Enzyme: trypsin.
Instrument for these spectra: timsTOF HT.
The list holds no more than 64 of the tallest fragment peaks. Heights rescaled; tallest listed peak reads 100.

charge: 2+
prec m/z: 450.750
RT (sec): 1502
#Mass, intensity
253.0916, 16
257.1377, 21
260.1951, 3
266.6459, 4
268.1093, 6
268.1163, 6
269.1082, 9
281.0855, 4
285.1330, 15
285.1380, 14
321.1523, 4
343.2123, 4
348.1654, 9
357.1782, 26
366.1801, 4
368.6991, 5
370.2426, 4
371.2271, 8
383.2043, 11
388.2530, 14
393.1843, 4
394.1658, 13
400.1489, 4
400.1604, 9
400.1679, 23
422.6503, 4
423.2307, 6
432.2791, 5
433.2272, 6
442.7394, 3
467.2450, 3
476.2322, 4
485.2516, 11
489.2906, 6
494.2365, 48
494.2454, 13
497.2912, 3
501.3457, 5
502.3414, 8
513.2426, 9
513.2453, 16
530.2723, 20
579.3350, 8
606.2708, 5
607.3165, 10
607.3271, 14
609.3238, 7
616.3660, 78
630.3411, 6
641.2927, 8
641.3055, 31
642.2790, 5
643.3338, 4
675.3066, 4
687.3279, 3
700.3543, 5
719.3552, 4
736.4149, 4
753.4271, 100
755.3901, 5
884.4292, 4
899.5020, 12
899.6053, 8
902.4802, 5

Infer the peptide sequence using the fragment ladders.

Precursor m/z 450.750, charge 2+, neutral mass 899.485 Da.

y series read C-terminus first; origin at water plus a proton (19.018):
y2 260.1951: +241.1773 = possibly K + L/I
y3 388.2530: +128.0579 = Q
y4 501.3457: +113.0927 = L/I
y5 616.3660: +115.0203 = D
y6 753.4271: +137.0611 = H
Subtracting the last y ion from MH+: 147.07 = F

Starting from a proton (1.007), the b series reads from the N-terminus:
b2 285.1330: +284.1257 = possibly F + H
b3 400.1604: +115.0274 = D
b4 513.2453: +113.0849 = L/I
b5 641.3055: +128.0602 = Q
Step from the final b ion to the whole peptide (MH+ - H2O): 241.18 = possibly K + L/I

Combined: FHDLQ{241.1773}. These steps give only the mass of each gap. Read L as L or I.

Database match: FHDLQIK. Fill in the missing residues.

241.1773: IK, 241.179 by calculation
The peptide's calculated mass is 899.487 Da.

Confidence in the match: near certain, 99%
Peak identities: 260.20 is y2 | 388.25 is y3 | 501.35 is y4 | 616.37 is y5 | 753.43 is y6 | 285.13 is b2 | 400.16 is b3 | 513.25 is b4 | 641.31 is b5 | 321.15 is b5 2+ | 370.24 is y3-H2O | 371.23 is y3-NH3 | 368.70 is b6-H2O 2+ | 257.14 is a2 | 485.25 is a4 | 253.09 is HD internal | 357.18 is DLQ internal | 494.24 is HDLQ internal